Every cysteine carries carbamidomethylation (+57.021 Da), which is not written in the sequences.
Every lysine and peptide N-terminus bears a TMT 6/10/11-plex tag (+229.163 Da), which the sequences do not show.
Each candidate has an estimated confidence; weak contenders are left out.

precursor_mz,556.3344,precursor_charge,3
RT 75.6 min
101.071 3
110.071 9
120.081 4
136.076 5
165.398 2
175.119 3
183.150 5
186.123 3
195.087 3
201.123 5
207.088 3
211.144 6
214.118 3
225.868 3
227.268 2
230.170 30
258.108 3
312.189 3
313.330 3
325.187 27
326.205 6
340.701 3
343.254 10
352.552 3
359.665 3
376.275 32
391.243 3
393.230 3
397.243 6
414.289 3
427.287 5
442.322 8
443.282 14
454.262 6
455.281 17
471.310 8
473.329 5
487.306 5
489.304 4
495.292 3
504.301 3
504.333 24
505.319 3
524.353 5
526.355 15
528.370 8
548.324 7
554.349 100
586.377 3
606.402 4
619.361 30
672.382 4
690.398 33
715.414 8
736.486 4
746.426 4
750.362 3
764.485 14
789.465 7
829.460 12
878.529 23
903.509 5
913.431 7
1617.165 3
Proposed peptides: {"GPAVPLNVADQK": "99%"}
Modifications: only the fixed ones; Theoretical neutral mass: 1665.9820 Da; Error: -0.3 ppm; Backbone bonds with an ion: 8 of 11; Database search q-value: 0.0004; Source protein: Solute carrier family 12 member 2 (SLC12A2, A0ABI7YV03); Position in protein: 988-999; Organism: Felis catus
Ions assigned: 101.07: Imm-Q, 183.15: internal-PL-CO, 186.12: internal-NV-CO, 211.14: internal-PL, 214.12: internal-NV, 230.17: intact tag, 325.19: internal-PLN, 376.28: y1, 427.29: a3, 455.28: b3, 487.31: y2-NH3, 495.29: internal-PLNVA, 504.33: y2, 526.36: a4, 548.32: y8-H2O^2, 554.35: b4, 619.36: y3, 672.38: y4-H2O, 690.40: y4, 736.49: a6, 764.49: b6, 789.47: y5, 878.53: b7, 903.51: y6

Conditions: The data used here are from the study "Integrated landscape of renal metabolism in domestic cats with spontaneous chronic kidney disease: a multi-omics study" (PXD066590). Source species: Felis catus. Sample conditions: material: kidney medulla. Enzyme used for proteolysis: trypsin. Spectra were acquired on Orbitrap Fusion Lumos.